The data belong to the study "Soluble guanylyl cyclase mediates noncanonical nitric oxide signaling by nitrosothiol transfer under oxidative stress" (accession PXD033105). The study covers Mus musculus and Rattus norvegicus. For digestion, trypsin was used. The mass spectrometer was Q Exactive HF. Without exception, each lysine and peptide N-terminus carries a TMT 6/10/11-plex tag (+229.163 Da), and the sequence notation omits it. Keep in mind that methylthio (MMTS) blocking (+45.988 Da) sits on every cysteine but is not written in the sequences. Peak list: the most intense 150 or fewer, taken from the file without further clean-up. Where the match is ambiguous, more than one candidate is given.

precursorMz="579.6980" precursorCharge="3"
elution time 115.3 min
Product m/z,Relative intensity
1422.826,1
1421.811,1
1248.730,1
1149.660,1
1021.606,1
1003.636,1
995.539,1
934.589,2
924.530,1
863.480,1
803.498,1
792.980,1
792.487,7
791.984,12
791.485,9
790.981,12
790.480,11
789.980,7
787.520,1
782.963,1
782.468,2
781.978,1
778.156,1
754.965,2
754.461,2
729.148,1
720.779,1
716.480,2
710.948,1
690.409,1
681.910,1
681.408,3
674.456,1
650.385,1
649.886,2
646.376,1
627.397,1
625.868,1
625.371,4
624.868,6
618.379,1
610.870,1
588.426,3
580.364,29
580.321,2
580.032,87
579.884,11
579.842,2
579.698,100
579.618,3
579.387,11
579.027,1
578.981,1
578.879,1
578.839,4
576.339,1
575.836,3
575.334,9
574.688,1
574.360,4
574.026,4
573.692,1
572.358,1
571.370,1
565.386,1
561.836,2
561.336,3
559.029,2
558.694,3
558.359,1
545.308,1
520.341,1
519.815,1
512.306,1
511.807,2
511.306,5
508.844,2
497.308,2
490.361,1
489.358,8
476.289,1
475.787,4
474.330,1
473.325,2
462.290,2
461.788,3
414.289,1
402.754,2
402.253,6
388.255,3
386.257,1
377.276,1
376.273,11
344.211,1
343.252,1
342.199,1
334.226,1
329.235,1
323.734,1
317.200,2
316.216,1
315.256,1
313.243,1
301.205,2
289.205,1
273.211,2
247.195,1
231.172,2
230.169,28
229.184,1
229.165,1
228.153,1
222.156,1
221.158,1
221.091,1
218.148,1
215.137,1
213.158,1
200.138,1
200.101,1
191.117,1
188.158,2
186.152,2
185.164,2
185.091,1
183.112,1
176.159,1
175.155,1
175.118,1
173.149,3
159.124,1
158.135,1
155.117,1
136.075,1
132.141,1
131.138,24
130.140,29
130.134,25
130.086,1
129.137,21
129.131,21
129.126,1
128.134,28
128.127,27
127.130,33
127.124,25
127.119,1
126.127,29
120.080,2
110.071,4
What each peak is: 376.273 [y1], 489.358 [y2], 588.426 [y3], 716.480 [y4], 787.520 [y5], 934.589 [y6], 710.948 [y8 2+], 317.200 [b1], 674.456 [b2], 803.498 [b3], 402.253 [b3 2+], 475.787 [b4 2+], 1021.606 [b5], 511.306 [b5 2+], 1149.660 [b6], 575.334 [b6 2+], 1248.730 [b7], 624.868 [b7 2+], 681.408 [b8 2+], 289.205 [a1], 573.692 [precursor-H2O 3+], 574.026 [precursor-NH3 3+], 579.698 [precursor 3+], 120.080 [immonium F], 230.169 [whole tag], 126.127 [tag reporter], 127.119 [tag reporter], 127.124 [tag reporter], 127.130 [tag reporter], 128.127 [tag reporter], 128.134 [tag reporter], 129.126 [tag reporter], 129.131 [tag reporter], 129.137 [tag reporter], 130.134 [tag reporter], 130.140 [tag reporter], 131.138 [tag reporter], 132.141 [tag reporter 13C], 231.172 [whole tag 13C], 377.276 [y1 13C], 402.754 [b3 2+ 13C], 476.289 [b4 2+ 13C], 490.361 [y2 13C], 511.807 [b5 2+ 13C], 512.306 [b5 2+ 13C2], 574.360 [precursor-NH3 3+ 13C], 575.836 [b6 2+ 13C], 576.339 [b6 2+ 13C2], 580.032 [precursor 3+ 13C], 580.364 [precursor 3+ 13C2], 625.371 [b7 2+ 13C], 625.868 [b7 2+ 13C2], 681.910 [b8 2+ 13C]
Sequence: SKEFAQVIK [99%]
Formula: C72[13C]12H140N15[15N]3O20 | Calculated monoisotopic mass: 1736.0805 Da | Precursor error: -4.8 ppm | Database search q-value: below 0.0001 | Precursor neutral mass: 1736.072 Da | Residues whose order the peaks leave open: none